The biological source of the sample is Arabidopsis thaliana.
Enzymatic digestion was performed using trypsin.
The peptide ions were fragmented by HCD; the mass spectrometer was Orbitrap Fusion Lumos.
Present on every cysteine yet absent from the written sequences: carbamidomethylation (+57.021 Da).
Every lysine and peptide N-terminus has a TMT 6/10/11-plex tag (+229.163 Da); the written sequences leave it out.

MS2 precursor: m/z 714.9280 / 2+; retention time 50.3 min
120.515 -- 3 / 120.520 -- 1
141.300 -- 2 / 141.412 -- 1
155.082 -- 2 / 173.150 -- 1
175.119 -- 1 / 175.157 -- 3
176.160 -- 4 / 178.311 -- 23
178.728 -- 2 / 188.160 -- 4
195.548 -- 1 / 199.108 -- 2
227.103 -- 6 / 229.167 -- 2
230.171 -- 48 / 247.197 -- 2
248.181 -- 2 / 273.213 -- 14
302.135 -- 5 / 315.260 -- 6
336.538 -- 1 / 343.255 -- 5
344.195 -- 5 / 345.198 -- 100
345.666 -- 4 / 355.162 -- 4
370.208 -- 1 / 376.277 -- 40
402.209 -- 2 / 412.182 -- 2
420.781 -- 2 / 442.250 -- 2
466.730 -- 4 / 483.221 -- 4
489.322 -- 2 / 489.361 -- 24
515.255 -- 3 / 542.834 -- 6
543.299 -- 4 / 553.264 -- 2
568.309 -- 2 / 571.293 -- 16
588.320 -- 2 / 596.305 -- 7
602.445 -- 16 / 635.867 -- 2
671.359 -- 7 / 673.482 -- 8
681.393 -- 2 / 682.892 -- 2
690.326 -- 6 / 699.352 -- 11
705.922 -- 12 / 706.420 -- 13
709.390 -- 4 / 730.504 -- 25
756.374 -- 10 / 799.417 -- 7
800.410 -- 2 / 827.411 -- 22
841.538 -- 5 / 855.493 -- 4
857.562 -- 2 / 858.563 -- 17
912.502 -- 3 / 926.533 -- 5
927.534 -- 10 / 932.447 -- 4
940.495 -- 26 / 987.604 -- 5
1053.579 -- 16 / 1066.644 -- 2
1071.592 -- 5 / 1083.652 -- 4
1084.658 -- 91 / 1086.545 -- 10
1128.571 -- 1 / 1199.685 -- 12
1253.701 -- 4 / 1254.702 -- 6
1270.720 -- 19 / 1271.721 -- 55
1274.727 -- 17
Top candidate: DPEQGALLK, high, 99%
Formula: C58[13C]8H111N13[15N]2O19
Calculated mass: 1427.8390 Da
Mass error: +1.7 ppm
Explained intensity: 66%
Cleavages seen: 8 of 8
Measured neutral mass: 1427.841 Da
Explained peaks: 345.198 [b1] | 1084.658 [y8] | 230.171 [cleaved tag] | 376.277 [y1] | 940.495 [b7] | 730.504 [y5] | 489.361 [y2] | 827.411 [b6] | 858.563 [y6] | 571.293 [b3] | 1053.579 [b8] | 602.445 [y3] | 706.420 [precursor-NH3^2+] | 705.922 [precursor-H2O^2+] | 699.352 [b4] | 756.374 [b5] | 673.482 [y4] | 671.359 [a4] | 799.417 [a6] | 596.305 [internal PEQGAL] | 542.834 [y8^2+] | 227.103 [internal PE] | 841.538 [y6-NH3] | 987.604 [y7] | 483.221 [internal PEQGA] | 355.162 [internal PEQ] | 543.299 [a3] | 912.502 [a7] | 1066.644 [y8-H2O] | 412.182 [internal PEQG] | 442.250 [b2] | 199.108 [internal PE-CO] | 370.208 [internal QGAL]